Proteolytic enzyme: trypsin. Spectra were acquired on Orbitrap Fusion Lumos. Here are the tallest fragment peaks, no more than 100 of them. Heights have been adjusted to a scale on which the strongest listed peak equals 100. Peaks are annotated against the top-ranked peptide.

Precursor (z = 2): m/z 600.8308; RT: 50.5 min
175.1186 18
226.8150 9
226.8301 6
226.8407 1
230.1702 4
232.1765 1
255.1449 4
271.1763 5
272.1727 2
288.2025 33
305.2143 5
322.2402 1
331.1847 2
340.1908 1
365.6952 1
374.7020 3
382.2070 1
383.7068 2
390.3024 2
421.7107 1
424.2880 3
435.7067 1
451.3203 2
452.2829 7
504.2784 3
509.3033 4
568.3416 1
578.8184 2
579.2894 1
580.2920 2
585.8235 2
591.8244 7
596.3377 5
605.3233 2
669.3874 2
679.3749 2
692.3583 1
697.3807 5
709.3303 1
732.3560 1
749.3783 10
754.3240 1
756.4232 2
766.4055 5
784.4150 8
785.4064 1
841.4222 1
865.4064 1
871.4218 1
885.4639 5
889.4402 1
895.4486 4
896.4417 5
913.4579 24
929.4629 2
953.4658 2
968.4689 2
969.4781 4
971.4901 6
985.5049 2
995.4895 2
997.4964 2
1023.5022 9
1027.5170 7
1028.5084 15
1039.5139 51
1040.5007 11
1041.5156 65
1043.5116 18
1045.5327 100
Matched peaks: y1 175.1186; y2 288.2025; y4 504.2784; y5 605.3233; y6 692.3583; y7 749.3783; b1 452.2829; b2 509.3033; b3 596.3377; b4 697.3807; b5 784.4150; b6 913.4579; y2-NH3 271.1763; y7-NH3 732.3560; b4-H2O 679.3749; b5-H2O 766.4055; b6-H2O 895.4486; a1 424.2880; a3 568.3416; a4 669.3874; a5 756.4232; a6 885.4639; precursor-H2O(2+) 591.8244; whole tag 305.2143
Likeliest peptide: (+304.21)-FGSTSELR (secure, 99%)
Modifications: a TMTpro tag on the N-terminus
Chemical formula: C46[13C]7H86N12[15N]2O17
Calculated mass: 1199.6471 Da
Mass error: -0.0 ppm
Cleavages seen: 7 of 7
Precursor neutral mass: 1199.647 Da
Residues whose order the peaks leave open: none